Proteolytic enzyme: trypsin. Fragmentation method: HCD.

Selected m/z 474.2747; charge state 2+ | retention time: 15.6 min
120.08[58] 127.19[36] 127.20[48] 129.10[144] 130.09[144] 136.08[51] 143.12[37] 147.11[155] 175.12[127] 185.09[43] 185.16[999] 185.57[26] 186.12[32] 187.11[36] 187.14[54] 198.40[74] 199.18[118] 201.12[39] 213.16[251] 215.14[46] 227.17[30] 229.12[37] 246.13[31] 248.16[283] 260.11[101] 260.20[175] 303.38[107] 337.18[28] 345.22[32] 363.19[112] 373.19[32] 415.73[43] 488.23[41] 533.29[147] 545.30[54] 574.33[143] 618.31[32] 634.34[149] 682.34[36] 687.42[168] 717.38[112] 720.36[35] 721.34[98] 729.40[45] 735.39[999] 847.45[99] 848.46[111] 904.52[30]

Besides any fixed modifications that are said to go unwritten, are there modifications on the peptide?
No, nothing to report.

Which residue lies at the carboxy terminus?
Lysine (K)

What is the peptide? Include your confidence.
VITTGIDTK
How sure: 0.99
Other candidates: none close

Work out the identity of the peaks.
129.10 y1-H2O | 130.09 y1-NH3 | 147.11 y1 | 185.16 a2 | 187.14 IT-CO internal | 201.12 ID-CO internal | 213.16 b2 | 215.14 IT internal | 229.12 ID internal | 248.16 y2 | 363.19 y3 | 415.73 y8-H2O 2+ | 533.29 y5 | 634.34 y6 | 735.39 y7 | 848.46 y8